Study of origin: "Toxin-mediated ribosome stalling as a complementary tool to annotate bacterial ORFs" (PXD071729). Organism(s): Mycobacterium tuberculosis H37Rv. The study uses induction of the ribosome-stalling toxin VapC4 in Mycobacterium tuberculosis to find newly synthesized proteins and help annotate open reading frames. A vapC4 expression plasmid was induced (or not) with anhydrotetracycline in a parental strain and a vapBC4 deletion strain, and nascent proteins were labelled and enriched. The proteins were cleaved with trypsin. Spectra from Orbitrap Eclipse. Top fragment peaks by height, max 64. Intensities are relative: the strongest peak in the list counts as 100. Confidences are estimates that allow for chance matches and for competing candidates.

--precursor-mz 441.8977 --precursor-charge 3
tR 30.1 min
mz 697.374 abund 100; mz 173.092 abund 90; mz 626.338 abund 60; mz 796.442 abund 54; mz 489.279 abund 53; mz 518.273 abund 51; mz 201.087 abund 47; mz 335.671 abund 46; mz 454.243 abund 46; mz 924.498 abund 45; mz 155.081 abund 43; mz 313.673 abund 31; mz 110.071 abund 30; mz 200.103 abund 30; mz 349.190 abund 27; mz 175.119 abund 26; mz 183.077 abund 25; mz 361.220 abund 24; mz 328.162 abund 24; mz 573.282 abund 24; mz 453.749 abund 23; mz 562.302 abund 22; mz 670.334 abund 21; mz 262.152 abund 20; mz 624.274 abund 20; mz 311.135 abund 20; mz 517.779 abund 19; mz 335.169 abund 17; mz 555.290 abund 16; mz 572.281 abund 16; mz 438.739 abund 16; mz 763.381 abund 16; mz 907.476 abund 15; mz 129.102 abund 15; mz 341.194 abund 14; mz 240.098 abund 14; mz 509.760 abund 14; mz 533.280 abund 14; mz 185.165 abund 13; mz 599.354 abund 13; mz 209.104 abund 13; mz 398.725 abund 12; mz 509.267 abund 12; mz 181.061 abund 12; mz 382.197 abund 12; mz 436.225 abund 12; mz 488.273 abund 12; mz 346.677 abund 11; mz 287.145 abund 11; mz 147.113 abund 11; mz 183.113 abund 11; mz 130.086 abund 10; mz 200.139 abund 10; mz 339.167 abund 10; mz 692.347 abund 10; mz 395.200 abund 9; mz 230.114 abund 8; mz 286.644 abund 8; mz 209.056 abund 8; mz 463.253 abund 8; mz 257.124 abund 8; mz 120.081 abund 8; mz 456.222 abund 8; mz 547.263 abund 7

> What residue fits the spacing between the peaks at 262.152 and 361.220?
The spacing of 99.068 matches valine (V), whose residue mass is 99.068.

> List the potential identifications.
AEAQQVAHQVSR
How sure: near certain, 99%

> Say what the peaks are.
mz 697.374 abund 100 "y6"; mz 173.092 abund 90 "a2"; mz 626.338 abund 60 "y5"; mz 796.442 abund 54 "y7"; mz 489.279 abund 53 "y4"; mz 518.273 abund 51 "y9-NH3^2+"; mz 201.087 abund 47 "b2"; mz 335.671 abund 46 "n/a"; mz 454.243 abund 46 "y8-NH3^2+"; mz 924.498 abund 45 "y8"; mz 155.081 abund 43 "n/a"; mz 313.673 abund 31 "y5^2+"; mz 110.071 abund 30 "imm(H)"; mz 200.103 abund 30 "int(AQ)"; mz 349.190 abund 27 "y6^2+"; mz 175.119 abund 26 "y1"; mz 183.077 abund 25 "b2-H2O"; mz 361.220 abund 24 "y3"; mz 328.162 abund 24 "int(AQQ)"; mz 573.282 abund 24 "n/a"; mz 453.749 abund 23 "y8-H2O^2+"; mz 562.302 abund 22 "y10^2+"; mz 670.334 abund 21 "n/a"; mz 262.152 abund 20 "y2"; mz 624.274 abund 20 "n/a"; mz 311.135 abund 20 "n/a"; mz 517.779 abund 19 "y9-H2O^2+"; mz 335.169 abund 17 "n/a"; mz 555.290 abund 16 "n/a"; mz 572.281 abund 16 "n/a"; mz 438.739 abund 16 "n/a"; mz 763.381 abund 16 "n/a"; mz 907.476 abund 15 "y8-NH3"; mz 129.102 abund 15 "n/a"; mz 341.194 abund 14 "n/a"; mz 240.098 abund 14 "n/a"; mz 509.760 abund 14 "n/a"; mz 533.280 abund 14 "n/a"; mz 185.165 abund 13 "n/a"; mz 599.354 abund 13 "n/a"; mz 209.104 abund 13 "int(AH)"; mz 398.725 abund 12 "y7^2+"; mz 509.267 abund 12 "n/a"; mz 181.061 abund 12 "n/a"; mz 382.197 abund 12 "n/a"; mz 436.225 abund 12 "parent-NH3^3+"; mz 488.273 abund 12 "n/a"; mz 346.677 abund 11 "n/a"; mz 287.145 abund 11 "n/a"; mz 147.113 abund 11 "n/a"; mz 183.113 abund 11 "n/a"; mz 130.086 abund 10 "n/a"; mz 200.139 abund 10 "n/a"; mz 339.167 abund 10 "n/a"; mz 692.347 abund 10 "n/a"; mz 395.200 abund 9 "n/a"; mz 230.114 abund 8 "n/a"; mz 286.644 abund 8 "n/a"; mz 209.056 abund 8 "n/a"; mz 463.253 abund 8 "n/a"; mz 257.124 abund 8 "int(QQ)"; mz 120.081 abund 8 "n/a"; mz 456.222 abund 8 "n/a"; mz 547.263 abund 7 "n/a"